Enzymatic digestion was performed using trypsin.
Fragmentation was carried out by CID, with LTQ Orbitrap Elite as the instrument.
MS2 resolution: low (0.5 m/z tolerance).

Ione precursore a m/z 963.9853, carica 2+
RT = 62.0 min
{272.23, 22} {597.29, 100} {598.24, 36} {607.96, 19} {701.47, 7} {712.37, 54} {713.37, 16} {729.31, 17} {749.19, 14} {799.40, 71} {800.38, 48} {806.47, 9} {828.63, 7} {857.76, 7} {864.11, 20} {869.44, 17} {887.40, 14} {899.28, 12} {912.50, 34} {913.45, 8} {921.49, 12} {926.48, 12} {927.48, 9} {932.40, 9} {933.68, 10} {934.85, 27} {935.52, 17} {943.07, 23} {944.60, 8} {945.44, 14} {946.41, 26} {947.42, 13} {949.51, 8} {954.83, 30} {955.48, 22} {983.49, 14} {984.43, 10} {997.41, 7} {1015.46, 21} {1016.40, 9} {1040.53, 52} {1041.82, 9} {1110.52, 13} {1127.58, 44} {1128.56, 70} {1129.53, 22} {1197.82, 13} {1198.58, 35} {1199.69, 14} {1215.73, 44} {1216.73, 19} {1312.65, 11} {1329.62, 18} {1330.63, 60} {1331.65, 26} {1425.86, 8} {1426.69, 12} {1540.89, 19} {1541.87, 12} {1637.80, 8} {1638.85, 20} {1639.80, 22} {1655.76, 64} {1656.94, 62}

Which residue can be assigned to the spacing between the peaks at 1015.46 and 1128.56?
A gap of 113.10 fits leucine or isoleucine (L/I), residue mass 113.08.

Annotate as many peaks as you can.
272.23 -> y2; 597.29 -> y5; 712.37 -> y6; 799.40 -> y7; 912.50 -> y8; 983.49 -> y9; 1040.53 -> y10; 1127.58 -> y11; 1198.58 -> y12; 1329.62 -> y13; 857.76 -> y17²⁺; 729.31 -> b8; 887.40 -> b10; 1015.46 -> b12; 1128.56 -> b13; 1215.73 -> b14; 1330.63 -> b15; 1540.89 -> b17; 1655.76 -> b18; 869.44 -> b10-H2O; 926.48 -> b11-H2O; 997.41 -> b12-H2O; 1637.80 -> b18-H2O; 701.47 -> a8; 1110.52 -> b13-H2O or y11-NH3; 1312.65 -> b15-H2O or y13-NH3; 954.83 -> p-H2O²⁺; 713.37 -> y6+i; 913.45 -> y8+i; 927.48 -> b11-H2O+i; 984.43 -> y9+i; 1016.40 -> b12+i; 1129.53 -> b13+i; 1199.69 -> y12+i; 1216.73 -> b14+i; 1331.65 -> b15+i; 1541.87 -> b17+i; 1656.94 -> b18+i

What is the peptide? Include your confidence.
AAAVDGLMASGALSDPLDPR
Assignment confidence: 99%

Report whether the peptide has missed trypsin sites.
No.

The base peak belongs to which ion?
m/z: 597.29 | Ion: y5 | Description: the last 5 residues (PLDPR), charge 1+